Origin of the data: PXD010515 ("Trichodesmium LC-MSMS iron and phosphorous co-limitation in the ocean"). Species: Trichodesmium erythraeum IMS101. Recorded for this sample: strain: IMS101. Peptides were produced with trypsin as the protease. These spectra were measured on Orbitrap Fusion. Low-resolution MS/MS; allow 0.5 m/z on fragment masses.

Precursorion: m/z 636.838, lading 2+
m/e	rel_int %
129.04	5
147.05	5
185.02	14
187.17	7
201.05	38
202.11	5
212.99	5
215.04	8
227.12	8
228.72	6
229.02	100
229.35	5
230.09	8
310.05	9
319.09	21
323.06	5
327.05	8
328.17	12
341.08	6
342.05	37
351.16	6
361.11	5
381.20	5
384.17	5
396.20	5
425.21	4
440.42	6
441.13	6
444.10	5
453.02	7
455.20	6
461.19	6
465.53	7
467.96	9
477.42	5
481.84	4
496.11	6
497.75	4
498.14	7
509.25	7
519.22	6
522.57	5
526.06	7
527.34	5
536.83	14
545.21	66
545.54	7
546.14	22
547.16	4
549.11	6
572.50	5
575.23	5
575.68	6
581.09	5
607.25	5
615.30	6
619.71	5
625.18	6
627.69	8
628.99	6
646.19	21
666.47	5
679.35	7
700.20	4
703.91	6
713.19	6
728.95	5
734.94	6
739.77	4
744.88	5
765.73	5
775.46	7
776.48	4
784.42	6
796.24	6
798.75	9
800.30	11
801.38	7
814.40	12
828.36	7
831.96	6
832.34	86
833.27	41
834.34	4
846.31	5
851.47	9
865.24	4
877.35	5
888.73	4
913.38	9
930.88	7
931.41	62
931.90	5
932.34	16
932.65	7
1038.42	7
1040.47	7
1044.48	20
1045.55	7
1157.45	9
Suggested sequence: VEIVGETPETAK 99%
Modified residues: none | Monoisotopic mass: 1271.6609 Da | Bonds covered: 8 of 11 | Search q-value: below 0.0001 | Taxon: Trichodesmium erythraeum | Precursor neutral mass: 1271.661 Da | Order not fixed by the main ion series: V1-E2, P8-E9, T10-A11
Labelled peaks: y1 +K (147.05), y3 +TA (319.09), y5 +PE (545.21), y6 +T (646.19), y8 +GE (832.34), y9 +V (931.41), y10 +I (1044.48), b2 +VE (229.02), b3 +I (342.05), b4 +V (441.13), b5 +G (498.14), y1-H2O (129.04), y8-H2O (814.40), y9-H2O (913.38), a2 (201.05), precursor-H2O^2+ (627.69), y8 iso1 (833.27), y10 iso1 (1045.55)